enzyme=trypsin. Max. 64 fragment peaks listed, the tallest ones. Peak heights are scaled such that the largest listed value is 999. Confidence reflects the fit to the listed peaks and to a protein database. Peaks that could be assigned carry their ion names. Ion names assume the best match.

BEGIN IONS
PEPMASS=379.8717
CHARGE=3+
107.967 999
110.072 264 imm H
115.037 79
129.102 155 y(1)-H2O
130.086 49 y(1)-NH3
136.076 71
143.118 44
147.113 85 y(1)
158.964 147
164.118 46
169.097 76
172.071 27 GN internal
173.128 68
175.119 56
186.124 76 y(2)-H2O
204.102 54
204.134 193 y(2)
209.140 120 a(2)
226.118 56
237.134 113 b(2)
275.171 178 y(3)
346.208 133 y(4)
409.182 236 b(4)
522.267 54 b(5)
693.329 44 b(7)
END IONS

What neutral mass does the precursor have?
By the relation M = (m/z − 1.00728) × 3, M is 1136.593 Da.

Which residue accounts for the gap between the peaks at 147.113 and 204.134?
Taking the difference yields 57.021, in agreement with glycine (G), residue mass 57.021.

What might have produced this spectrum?
HVGDLGNVAAGK
Estimated confidence: almost certain

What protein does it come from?
Superoxide dismutase [Cu-Zn] (Sod1, P07632), residues 81 to 92; number of other genes with the same peptide: 1.

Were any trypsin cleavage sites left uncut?
The peptide contains none.

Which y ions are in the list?
y1, y2, y3 and y4.

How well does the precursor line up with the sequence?
Against the calculated m/z of 379.8719, the error is -0.5 ppm.